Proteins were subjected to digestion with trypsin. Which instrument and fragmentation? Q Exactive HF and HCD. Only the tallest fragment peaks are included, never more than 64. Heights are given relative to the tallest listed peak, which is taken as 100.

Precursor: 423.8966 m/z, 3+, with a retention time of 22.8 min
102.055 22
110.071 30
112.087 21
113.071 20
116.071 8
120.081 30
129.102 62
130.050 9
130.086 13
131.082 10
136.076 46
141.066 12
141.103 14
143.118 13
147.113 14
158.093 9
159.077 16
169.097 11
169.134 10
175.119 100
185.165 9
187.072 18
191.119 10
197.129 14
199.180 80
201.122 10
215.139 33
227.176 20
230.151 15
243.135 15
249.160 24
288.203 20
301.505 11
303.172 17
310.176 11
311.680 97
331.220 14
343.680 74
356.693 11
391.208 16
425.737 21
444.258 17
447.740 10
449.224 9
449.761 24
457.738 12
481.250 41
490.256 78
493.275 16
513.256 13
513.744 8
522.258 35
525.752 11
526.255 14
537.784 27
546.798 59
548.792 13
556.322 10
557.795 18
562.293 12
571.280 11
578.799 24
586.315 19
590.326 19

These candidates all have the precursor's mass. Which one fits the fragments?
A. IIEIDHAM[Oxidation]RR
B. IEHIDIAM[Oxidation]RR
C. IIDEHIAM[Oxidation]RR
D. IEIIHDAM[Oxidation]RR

Candidate A: IIEIDHAM[Oxidation]RR. How many b and y ions does each candidate match? 7 for A, 5 for B, 5 for C and 5 for D.

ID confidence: firm
Ion assignments:
y1 175.119
y2 331.220
y5 2+ 343.680
y7 2+ 457.738
y8 2+ 522.258
y9 2+ 578.799
b2 227.176
y1-NH3 158.093
y5-CH4SO 2+ 311.680
y7-CH4SO 2+ 425.737
y7-NH3 2+ 449.224
y8-CH4SO 2+ 490.256
y8-H2O 2+ 513.256
y8-NH3 2+ 513.744
y9-CH4SO 2+ 546.798
a2 199.180
Imm-E 102.055
Imm-H 110.071
Imm-R-NH3 112.087